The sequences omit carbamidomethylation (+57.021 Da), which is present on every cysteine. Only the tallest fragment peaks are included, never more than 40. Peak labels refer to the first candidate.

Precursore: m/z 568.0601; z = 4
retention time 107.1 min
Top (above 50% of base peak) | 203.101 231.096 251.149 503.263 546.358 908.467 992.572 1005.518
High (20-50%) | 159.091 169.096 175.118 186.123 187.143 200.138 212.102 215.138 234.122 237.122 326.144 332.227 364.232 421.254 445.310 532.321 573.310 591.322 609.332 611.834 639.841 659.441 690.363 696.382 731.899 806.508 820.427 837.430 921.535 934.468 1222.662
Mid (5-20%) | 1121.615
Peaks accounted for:
y3 332.227
y4 445.310
y5 546.358
y6 659.441
y7 806.508
y8 921.535
y9 992.572
y10 1121.615
y11 1222.662
y11^2+ 611.834
b2 251.149
b3 364.232
b4 421.254
b6 609.332
b8 820.427
b9 934.468
b6-18 591.322
internal GK 186.123
internal LT-28 187.143
internal TE-28 203.101
internal PN 212.102
internal LT 215.138
internal TE 231.096
internal PNN 326.144
ID: LHLGSTPNNLTEADFITLGKK
Match confidence: very strong, 99%
PTMs: none | Elemental formula: C101H165N27O32 | Theoretical neutral mass: 2268.2114 Da | Share of listed intensity explained: 63% | Backbone bonds with an ion: 15 of 20 | Protein: vesicle-fusing ATPase (LOC115590864, A0A671UP72) | Protein positions: 371-391 | Measured neutral mass: 2268.211 Da | Stretches of unproven order: L1-H2, S5-T6, P7-N8, G19-K21

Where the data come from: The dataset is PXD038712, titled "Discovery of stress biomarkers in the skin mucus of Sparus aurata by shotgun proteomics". Sampled organism(s): Sparus aurata. Recorded for this sample: material: skin mucus; treatment: hypoxia. enzyme=trypsin. Measured on Q Exactive.